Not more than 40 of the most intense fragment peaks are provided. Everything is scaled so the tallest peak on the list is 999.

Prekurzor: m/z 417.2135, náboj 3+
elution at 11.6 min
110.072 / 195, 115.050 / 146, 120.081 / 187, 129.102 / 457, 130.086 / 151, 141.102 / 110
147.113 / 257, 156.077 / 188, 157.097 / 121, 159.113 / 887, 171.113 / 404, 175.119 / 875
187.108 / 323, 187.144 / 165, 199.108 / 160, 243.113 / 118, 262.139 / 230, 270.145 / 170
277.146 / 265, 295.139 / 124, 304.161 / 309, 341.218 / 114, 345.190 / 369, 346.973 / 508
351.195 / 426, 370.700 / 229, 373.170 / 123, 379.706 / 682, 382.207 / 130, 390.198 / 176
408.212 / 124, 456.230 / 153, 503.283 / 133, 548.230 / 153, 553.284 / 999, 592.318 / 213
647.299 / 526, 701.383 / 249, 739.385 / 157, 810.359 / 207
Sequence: TPPSQSVPSHGR
Certainty: 0.90
Formula: C52H84N18O18 | Theoretical neutral mass: 1248.6211 Da | Mass error: -1.9 ppm | Explained intensity: 28% | Cleavages seen: 5 of 11 | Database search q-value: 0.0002 | From protein: Uncharacterized protein (A0A0F7SXM4) | Residues: 37-48 | Neutral mass: 1248.619 Da
Fragment ions:
imm H	110.072
a2	171.113
y1	175.119
b2	199.108
y5^2	277.146
y4	456.230
y5	553.284
y7	739.385

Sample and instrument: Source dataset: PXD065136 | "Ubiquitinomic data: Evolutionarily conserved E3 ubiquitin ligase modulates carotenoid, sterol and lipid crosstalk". Derived from Phaffia rhodozyma. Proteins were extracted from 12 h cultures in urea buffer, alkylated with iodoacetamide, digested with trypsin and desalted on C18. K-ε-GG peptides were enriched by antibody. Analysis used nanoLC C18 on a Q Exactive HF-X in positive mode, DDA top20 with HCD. Sample conditions: strain: CBS 6938; material: cells; time: 12 h culture; extract: K-ε-GG ubiquitin remnant peptide enrichment. Protein digestion was performed with trypsin. Data were collected with HCD fragmentation on Q Exactive HF-X.